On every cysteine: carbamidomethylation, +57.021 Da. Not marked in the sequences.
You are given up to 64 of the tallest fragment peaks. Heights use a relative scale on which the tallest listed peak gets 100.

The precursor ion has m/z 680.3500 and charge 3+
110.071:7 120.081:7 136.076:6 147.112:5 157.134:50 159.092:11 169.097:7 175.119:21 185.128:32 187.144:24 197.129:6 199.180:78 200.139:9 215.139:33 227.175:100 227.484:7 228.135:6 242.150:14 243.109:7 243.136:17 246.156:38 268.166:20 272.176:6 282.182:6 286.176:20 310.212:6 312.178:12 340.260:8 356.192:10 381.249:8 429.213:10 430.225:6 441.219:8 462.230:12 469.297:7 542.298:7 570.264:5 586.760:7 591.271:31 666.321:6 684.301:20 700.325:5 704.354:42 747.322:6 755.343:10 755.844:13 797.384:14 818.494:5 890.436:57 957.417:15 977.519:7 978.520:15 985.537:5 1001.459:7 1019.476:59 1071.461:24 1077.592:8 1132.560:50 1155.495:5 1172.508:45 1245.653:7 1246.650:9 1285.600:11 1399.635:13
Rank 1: ALTLLQNITNCLNEEHR (0.99)
Monoisotopic mass: 2038.0266 Da
Error: +0.8 ppm
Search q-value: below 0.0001
Protein match: Armadillo repeat containing 10 (ARMC10, A0ABI0NM64)
Observed mass: 2038.028 Da
Ions assigned:
110.071 7 imm. H
120.081 7 ?
136.076 6 ?
147.112 5 ?
157.134 50 a2
159.092 11 ?
169.097 7 ?
175.119 21 y1
185.128 32 b2
187.144 24 ?
197.129 6 ?
199.180 78 ?
200.139 9 ?
215.139 33 ?
227.175 100 ?
227.484 7 ?
228.135 6 ?
242.150 14 ?
243.109 7 ?
243.136 17 ?
246.156 38 ?
268.166 20 b3-H2O
272.176 6 ?
282.182 6 ?
286.176 20 b3
310.212 6 ?
312.178 12 y2
340.260 8 ?
356.192 10 internal-LQN
381.249 8 b4-H2O
429.213 10 ?
430.225 6 ?
441.219 8 y3
462.230 12 ?
469.297 7 ?
542.298 7 ?
570.264 5 y4
586.760 7 y9++
591.271 31 ?
666.321 6 ?
684.301 20 y5
700.325 5 y11++
704.354 42 ?
747.322 6 ?
755.343 10 y12-H2O++
755.844 13 y12-NH3++
797.384 14 y6
818.494 5 ?
890.436 57 ?
957.417 15 y7
977.519 7 ?
978.520 15 ?
985.537 5 ?
1001.459 7 ?
1019.476 59 ?
1071.461 24 y8
1077.592 8 ?
1132.560 50 ?
1155.495 5 y9-NH3
1172.508 45 y9
1245.653 7 ?
1246.650 9 ?
1285.600 11 y10
1399.635 13 y11
Likely also present: ILIEWLETDAR/2 at m/z 679.87, with b2 227.18, y2 246.16, b3 340.26, y4 462.23, y5 591.27, y6 704.35, y7 890.44, y8 1019.48, y9 1132.56, y10 1245.65

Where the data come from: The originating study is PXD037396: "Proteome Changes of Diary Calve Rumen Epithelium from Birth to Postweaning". The sample material stems from Bos taurus. Experimental condition: strain: Holstein; material: rumen epithelium. Protease used: trypsin. These are HCD spectra acquired on Q Exactive HF.